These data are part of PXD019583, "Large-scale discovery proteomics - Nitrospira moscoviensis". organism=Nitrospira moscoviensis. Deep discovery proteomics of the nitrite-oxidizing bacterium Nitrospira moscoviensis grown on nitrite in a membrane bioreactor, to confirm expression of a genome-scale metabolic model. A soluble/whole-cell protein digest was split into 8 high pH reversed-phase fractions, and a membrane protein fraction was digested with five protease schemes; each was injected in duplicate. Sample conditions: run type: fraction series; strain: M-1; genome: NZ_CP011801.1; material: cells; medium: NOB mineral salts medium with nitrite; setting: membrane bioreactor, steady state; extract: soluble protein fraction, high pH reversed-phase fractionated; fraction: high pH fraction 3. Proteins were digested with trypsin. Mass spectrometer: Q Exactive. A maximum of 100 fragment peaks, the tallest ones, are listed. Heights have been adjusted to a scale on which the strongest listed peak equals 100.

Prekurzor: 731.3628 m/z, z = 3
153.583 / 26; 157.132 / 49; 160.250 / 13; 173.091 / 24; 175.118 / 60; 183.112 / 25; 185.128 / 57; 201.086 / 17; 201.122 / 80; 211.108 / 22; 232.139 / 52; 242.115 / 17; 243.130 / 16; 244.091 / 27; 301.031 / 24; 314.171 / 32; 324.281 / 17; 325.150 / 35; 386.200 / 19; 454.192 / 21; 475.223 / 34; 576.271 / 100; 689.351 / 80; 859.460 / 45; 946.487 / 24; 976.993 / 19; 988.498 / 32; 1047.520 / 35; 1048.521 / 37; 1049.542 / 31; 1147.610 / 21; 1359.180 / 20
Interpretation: EVNEIEKQYAEGLITNGER, probability 90%
Modified residues: none | Chemical formula: C93H150N26O35 | Precursor error: -4.2 ppm | Intensity explained: 55% | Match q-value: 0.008 | Taxon: Nitrospira moscoviensis | Measured neutral mass: 2191.067 Da | Order not shown by the fragments: E1-A10, G12-L13, N16-E18
Annotated peaks: AE-CO internal = 173.091, y1 = 175.118, AE internal = 201.086, a2 = 201.122, b2-H2O = 211.108, EI internal = 243.130, NE internal = 244.091, b3-H2O = 325.150, EKQ internal = 386.200, b4-H2O = 454.192, y4 = 475.223, y5 = 576.271, y6 = 689.351, y8 = 859.460, y9 = 988.498